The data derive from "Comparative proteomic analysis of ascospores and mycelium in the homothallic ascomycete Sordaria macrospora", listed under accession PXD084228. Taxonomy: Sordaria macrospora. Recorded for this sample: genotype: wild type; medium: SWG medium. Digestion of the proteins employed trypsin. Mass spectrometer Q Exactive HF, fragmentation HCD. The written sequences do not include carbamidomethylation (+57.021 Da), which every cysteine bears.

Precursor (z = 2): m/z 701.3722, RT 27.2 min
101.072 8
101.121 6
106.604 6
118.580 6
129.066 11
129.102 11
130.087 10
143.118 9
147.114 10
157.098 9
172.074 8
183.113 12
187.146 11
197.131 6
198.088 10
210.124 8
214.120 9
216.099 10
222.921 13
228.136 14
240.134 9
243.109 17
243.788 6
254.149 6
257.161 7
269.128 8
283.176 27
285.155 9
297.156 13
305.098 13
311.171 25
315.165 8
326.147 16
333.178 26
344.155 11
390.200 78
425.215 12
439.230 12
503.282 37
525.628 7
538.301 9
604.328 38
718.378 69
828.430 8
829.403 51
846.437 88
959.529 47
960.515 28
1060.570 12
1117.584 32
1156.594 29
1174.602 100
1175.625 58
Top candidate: GAVGGTIQNTLGGEK, probability 99%
Mods: none
Molecular formula: C58H100N18O22
Calculated monoisotopic mass: 1400.7260 Da
Precursor mass error: +2.8 ppm
Bond coverage: 12 of 14
Source protein: Uncharacterized protein (SMACR_04724, A0A8S8ZL00)
Position in protein: 84-98
Taxon: Sordaria macrospora
Neutral mass: 1400.730 Da
Identified fragments:
101.072 8 a2
101.121 6 unknown
106.604 6 unknown
118.580 6 unknown
129.066 11 b2
129.102 11 y1-H2O
130.087 10 y1-NH3
143.118 9 unknown
147.114 10 y1
157.098 9 int(VG)
172.074 8 unknown
183.113 12 unknown
187.146 11 unknown
197.131 6 unknown
198.088 10 int(NT-H2O)
210.124 8 b3-H2O
214.120 9 int(VGG)
216.099 10 int(NT)
222.921 13 unknown
228.136 14 b3
240.134 9 unknown
243.109 17 int(QN)
243.788 6 unknown
254.149 6 unknown
257.161 7 a4
269.128 8 unknown
283.176 27 unknown
285.155 9 b4
297.156 13 unknown
305.098 13 unknown
311.171 25 unknown
315.165 8 y3-H2O
326.147 16 int(QNT-H2O)
333.178 26 y3
344.155 11 int(QNT)
390.200 78 y4
425.215 12 b6-H2O
439.230 12 unknown
503.282 37 y5
525.628 7 unknown
538.301 9 b7-H2O
604.328 38 y6
718.378 69 y7
828.430 8 y8-H2O
829.403 51 y8-NH3
846.437 88 y8
959.529 47 y9
960.515 28 unknown
1060.570 12 y10
1117.584 32 y11
1156.594 29 y12-H2O
1174.602 100 y12
1175.625 58 unknown